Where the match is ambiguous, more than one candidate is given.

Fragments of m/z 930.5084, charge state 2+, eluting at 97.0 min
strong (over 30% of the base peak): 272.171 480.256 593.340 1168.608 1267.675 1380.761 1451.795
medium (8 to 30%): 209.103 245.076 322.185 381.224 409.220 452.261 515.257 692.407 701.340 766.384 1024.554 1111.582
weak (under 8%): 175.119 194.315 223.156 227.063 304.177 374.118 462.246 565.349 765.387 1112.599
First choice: ASLHALVGSPIIWGGEPR, 99%
Elemental formula: C85H134N24O23; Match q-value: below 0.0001; Order not shown by the fragments: A1-H4, P10-I12, G14-E16
Interpreted peaks:
* 175.119 = y1
* 209.103 = int(HA)
* 272.171 = y2
* 322.185 = int(LHA)
* 381.224 = a4
* 409.220 = b4
* 452.261 = a5
* 462.246 = b5-H2O
* 480.256 = b5
* 515.257 = y5
* 565.349 = a6
* 593.340 = b6
* 692.407 = b7
* 701.340 = y6
* 1024.554 = y9
* 1111.582 = y10
* 1168.608 = y11
* 1267.675 = y12
* 1380.761 = y13
* 1451.795 = y14

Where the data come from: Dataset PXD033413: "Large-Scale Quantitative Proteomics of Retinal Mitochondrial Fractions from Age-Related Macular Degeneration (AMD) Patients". The sample was taken from Homo sapiens. Conditions of this sample: material: retinal pigment epithelium, organelle-enriched fraction; clinical group: no AMD (Minnesota Grading System stage 1). Enzymatic digestion was performed using trypsin. These spectra were measured on Orbitrap Fusion Lumos.